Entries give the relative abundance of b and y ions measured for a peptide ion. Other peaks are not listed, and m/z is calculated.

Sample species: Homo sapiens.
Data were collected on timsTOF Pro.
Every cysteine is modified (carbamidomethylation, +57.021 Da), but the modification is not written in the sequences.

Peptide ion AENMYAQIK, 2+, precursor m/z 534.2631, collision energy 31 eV
260.197(0.764) <y2>
388.255(0.542) <y3>
459.293(0.688) <y4>
609.234(0.417) <b5>
622.356(0.931) <y5>
753.396(1.000) <y6>
867.439(0.451) <y7>

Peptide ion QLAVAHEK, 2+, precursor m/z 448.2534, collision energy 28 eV
276.155(0.047) <y2>
313.187(0.408) <b3>
413.214(0.568) <y3>
484.251(0.521) <y4>
583.320(0.446) <y5>
654.357(1.000) <y6>
767.441(0.371) <y7>

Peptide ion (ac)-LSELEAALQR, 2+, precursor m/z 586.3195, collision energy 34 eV
243.134(0.702) <b2>
372.177(0.462) <b3>
485.261(0.251) <b4>
487.299(0.515) <y4>
558.336(0.690) <y5>
614.303(0.772) <b5>
685.340(0.380) <b6>
687.378(1.000) <y6>
800.462(0.848) <y7>
929.505(0.503) <y8>
1016.537(0.398) <y9>

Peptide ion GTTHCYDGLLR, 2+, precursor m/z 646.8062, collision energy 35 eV
397.183(0.428) <b4>
458.309(0.747) <y4>
557.214(0.349) <b5>
736.399(0.729) <y6>
835.304(0.349) <b7>
896.429(1.000) <y7>
1033.488(0.470) <y8>

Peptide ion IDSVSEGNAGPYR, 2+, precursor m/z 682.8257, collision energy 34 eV
229.118(1.000) <b2>
316.150(0.521) <b3>
492.257(0.455) <y4>
677.337(0.485) <y6>
734.358(0.333) <y7>
863.401(0.315) <y8>
950.433(0.588) <y9>
1049.501(0.230) <y10>
1251.560(0.455) <y12>

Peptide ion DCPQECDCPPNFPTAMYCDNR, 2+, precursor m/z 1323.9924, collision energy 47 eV
289.162(0.604) <y2>
564.219(0.556) <y4>
630.219(0.321) <b5>
727.283(0.364) <y5>
790.249(0.567) <b6>
858.323(0.326) <y6>
929.360(0.278) <y7>
1065.307(0.214) <b8>
1127.461(0.230) <y9>
1274.529(1.000) <y10>
1520.524(0.289) <b12>
1582.678(0.315) <y13>

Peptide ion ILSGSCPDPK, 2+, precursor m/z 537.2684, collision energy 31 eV
456.245(0.792) <y4>
458.261(0.750) <b5>
703.308(0.573) <y6>
760.329(0.833) <y7>
830.371(0.740) <b8>
847.361(0.792) <y8>
927.424(0.729) <b9>
960.445(1.000) <y9>

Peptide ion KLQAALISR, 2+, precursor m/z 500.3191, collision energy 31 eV
370.245(0.403) <b3>
375.235(0.270) <y3>
488.319(0.423) <y4>
512.319(0.313) <b5>
559.356(0.229) <y5>
625.403(0.180) <b6>
630.393(0.609) <y6>
738.487(0.333) <b7>
758.452(1.000) <y7>
871.536(0.626) <y8>

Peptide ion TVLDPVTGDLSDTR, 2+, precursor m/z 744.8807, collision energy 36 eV
276.167(0.417) <y2>
314.207(0.460) <b3>
391.194(0.358) <y3>
429.234(0.904) <b4>
478.226(0.385) <y4>
526.287(0.267) <b5>
591.310(0.348) <y5>
625.356(0.374) <b6>
706.337(0.476) <y6>
726.403(0.422) <b7>
763.358(0.406) <y7>
783.425(0.332) <b8>
864.406(1.000) <y8>
963.474(0.701) <y9>
1060.527(0.663) <y10>
1175.554(0.888) <y11>
1213.595(0.374) <b12>
1288.638(0.487) <y12>

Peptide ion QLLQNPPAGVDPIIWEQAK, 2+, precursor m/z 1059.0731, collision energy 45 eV
475.251(0.636) <y4>
483.293(0.419) <b4>
597.336(0.876) <b5>
661.330(0.582) <y5>
984.551(1.000) <y8>
1099.578(0.349) <y9>
1423.758(0.372) <y13>
1456.816(0.457) <b14>

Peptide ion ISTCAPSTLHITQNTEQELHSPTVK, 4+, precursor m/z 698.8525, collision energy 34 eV
334.690(0.897) <y6++>
444.282(0.749) <y4>
519.783(0.793) <y9++>
531.314(0.826) <y5>
584.304(0.716) <y10++>
634.828(1.000) <y11++>
668.373(0.690) <y6>
781.457(0.626) <y7>
806.402(0.865) <y14++>
931.474(0.671) <y16++>
941.952(0.568) <b17++>
1038.540(0.690) <y18++>
1038.558(0.271) <y9>
1130.582(0.619) <y20++>
1166.101(0.419) <y21++>
1167.600(0.697) <y10>
1181.598(0.419) <b11>
1246.116(0.465) <y22++>

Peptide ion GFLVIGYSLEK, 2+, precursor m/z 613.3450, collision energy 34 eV
318.181(0.144) <b3>
389.239(0.728) <y3>
476.271(0.792) <y4>
639.335(0.880) <y5>
696.356(0.712) <y6>
809.440(1.000) <y7>
908.509(0.712) <y8>
1021.593(0.320) <y9>

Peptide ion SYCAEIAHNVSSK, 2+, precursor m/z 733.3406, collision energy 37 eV
234.145(0.136) <y2>
251.103(0.105) <b2>
321.177(0.279) <y3>
411.133(0.159) <b3>
420.245(0.129) <y4>
482.170(0.128) <b4>
534.288(0.149) <y5>
611.213(0.273) <b5>
671.347(0.362) <y6>
724.297(0.210) <b6>
742.384(1.000) <y7>
795.334(0.122) <b7>
855.468(0.309) <y8>
932.393(0.080) <b8>
984.511(0.348) <y9>
1046.436(0.150) <b9>
1055.548(0.292) <y10>
1145.504(0.101) <b10>
1215.579(0.146) <y11>
1232.536(0.081) <b11>
1319.568(0.092) <b12>